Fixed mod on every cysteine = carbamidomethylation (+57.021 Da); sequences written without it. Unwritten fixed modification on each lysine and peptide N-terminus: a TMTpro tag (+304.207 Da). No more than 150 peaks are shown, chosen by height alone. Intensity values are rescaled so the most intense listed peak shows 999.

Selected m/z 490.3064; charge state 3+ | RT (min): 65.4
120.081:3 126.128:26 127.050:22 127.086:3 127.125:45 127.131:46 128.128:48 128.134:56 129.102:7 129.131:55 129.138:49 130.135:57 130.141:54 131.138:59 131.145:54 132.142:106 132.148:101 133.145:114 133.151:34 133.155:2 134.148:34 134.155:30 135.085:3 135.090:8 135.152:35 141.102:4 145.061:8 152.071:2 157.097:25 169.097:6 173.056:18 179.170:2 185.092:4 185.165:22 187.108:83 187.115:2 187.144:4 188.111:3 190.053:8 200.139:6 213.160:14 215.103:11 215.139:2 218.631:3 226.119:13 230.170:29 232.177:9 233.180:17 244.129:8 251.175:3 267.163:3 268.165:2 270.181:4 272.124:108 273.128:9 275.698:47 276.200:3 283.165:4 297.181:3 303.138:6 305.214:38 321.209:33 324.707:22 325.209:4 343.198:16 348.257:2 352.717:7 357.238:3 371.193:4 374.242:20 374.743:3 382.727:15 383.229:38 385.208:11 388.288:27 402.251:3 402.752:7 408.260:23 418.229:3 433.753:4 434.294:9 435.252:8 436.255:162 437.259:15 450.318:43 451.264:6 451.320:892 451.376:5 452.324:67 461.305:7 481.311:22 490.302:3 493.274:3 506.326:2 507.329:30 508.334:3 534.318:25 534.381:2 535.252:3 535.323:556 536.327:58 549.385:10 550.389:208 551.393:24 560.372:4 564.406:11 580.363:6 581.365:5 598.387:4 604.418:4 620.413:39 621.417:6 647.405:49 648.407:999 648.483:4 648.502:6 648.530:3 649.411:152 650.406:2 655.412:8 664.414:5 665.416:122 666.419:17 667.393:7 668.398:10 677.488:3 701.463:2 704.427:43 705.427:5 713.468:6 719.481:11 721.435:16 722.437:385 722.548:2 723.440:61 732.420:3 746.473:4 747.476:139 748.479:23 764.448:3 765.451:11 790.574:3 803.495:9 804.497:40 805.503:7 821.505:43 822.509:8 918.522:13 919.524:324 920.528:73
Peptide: MVLVGDVK, 99%
Modifications: only the fixed ones | Calculated mass: 1467.8980 Da | Precursor error: -0.4 ppm
Annotated peaks: 648.407: b3, 451.320: y1, 535.323: b2, 722.437: y4, 919.524: b6, 550.389: y2, 436.255: b1, 747.476: b4, 665.416: y3, 133.145: tag reporter, 272.124: int(VGD), 132.142: tag reporter, 132.148: tag reporter, 187.108: int(DV-CO), 920.528: b6 isotope, 452.324: y1 isotope, 723.440: y4 isotope, 131.138: tag reporter, 536.327: b2 isotope, 130.135: tag reporter, 128.134: tag reporter, 129.131: tag reporter, 130.141: tag reporter, 131.145: tag reporter, 647.405: y3-H2O, 129.138: tag reporter, 128.128: tag reporter, 275.698: y2²⁺, 127.131: tag reporter, 127.125: tag reporter, 821.505: y5, 704.427: y4-H2O, 804.497: b5, 620.413: a3, 305.214: tag ion, 135.152: tag reporter, 133.151: tag reporter, 134.148: tag reporter, 134.155: tag reporter, 507.329: a2, 126.128: tag reporter, 157.097: int(VG), 551.393: y2 isotope, 748.479: b4 isotope, 408.260: a1, 185.165: int(VL-CO), 173.056: int(GD), 666.419: y3 isotope, 437.259: b1 isotope, 213.160: int(VL), 385.208: int(LVGD), 719.481: a4, 215.103: int(DV), 434.294: y1-NH3, 803.495: y5-H2O, 273.128: int(VGD) isotope, 822.509: y5 isotope, 145.061: int(GD-CO), 805.503: b5 isotope, 129.102: int(VG-CO), 352.717: y4-H2O²⁺, 621.417: a3 isotope, 705.427: y4-H2O isotope, 371.193: int(VGDV), 270.181: int(LVG), 276.200: y2²⁺ isotope, 402.251: y5-H2O²⁺, 508.334: a2 isotope, 188.111: int(DV-CO) isotope, 133.155: tag reporter

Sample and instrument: The sample was prepared from Mus musculus. Conditions of this sample: extract: streptavidin-enriched biotinylated proteins; fraction: fraction 8. The proteins underwent trypsin digestion. Fragmentation method: HCD.